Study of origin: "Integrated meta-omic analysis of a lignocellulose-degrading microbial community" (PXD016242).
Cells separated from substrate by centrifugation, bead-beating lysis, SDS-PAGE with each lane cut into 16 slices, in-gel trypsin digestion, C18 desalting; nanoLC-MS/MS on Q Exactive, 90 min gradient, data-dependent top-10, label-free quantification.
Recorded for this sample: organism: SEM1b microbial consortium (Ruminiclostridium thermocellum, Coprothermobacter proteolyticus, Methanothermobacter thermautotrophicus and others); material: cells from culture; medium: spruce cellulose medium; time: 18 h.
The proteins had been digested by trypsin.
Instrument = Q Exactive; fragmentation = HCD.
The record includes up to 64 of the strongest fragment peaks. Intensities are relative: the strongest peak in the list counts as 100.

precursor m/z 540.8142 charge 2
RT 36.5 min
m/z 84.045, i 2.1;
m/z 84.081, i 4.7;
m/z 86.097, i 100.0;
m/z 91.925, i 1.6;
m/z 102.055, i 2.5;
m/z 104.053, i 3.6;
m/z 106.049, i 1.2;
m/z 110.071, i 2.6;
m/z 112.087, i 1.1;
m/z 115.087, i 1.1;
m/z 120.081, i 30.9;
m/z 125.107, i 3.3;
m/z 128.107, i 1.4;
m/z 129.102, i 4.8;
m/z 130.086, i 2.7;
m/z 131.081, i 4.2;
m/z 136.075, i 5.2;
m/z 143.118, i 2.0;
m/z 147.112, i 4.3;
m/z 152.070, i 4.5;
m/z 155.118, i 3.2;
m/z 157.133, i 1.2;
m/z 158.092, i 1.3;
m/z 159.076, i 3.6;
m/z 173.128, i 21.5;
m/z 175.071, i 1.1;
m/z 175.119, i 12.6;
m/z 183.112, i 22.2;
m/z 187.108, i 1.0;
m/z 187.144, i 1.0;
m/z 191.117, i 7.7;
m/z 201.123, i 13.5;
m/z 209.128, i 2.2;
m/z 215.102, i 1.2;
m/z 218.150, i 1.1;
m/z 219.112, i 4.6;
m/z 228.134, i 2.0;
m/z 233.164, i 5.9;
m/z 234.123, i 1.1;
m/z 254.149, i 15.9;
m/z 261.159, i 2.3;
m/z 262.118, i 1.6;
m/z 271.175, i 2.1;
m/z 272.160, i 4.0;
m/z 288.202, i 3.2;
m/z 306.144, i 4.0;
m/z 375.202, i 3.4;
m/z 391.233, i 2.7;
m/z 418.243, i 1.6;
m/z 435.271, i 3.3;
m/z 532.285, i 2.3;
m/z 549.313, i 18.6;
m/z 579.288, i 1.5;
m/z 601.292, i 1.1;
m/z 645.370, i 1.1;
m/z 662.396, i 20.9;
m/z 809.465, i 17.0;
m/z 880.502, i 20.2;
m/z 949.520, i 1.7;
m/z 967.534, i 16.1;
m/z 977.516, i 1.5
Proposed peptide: LSAFINFLR
Probability: 99%
Mods: none
Precursor error: +1.0 ppm
Matched intensity: 85%
Protein: AAA domain-containing protein (Cthe_0626, A3DD32)
Location: 322-330
Order not shown by the fragments: none
Peak assignments: 86.097 = imm. L/I | 112.087 = imm. R-NH3 | 120.081 = imm. F | 131.081 = int. SA-CO | 158.092 = y(1)-NH3 | 159.076 = int. SA | 173.128 = a(2) | 175.119 = y(1) | 183.112 = b(2)-H2O | 191.117 = int. AF-CO | 201.123 = b(2) | 219.112 = int. AF | 228.134 = int. IN | 233.164 = int. FI-CO | 234.123 = int. NF-CO | 254.149 = b(3)-H2O | 261.159 = int. FI | 262.118 = int. NF | 271.175 = y(2)-NH3 | 272.160 = b(3) | 288.202 = y(2) | 306.144 = int. SAF | 375.202 = int. FIN | 418.243 = y(3)-NH3 | 435.271 = y(3) | 532.285 = y(4)-NH3 | 549.313 = y(4) | 645.370 = y(5)-NH3 | 662.396 = y(5) | 809.465 = y(6) | 880.502 = y(7) | 949.520 = y(8)-H2O | 967.534 = y(8)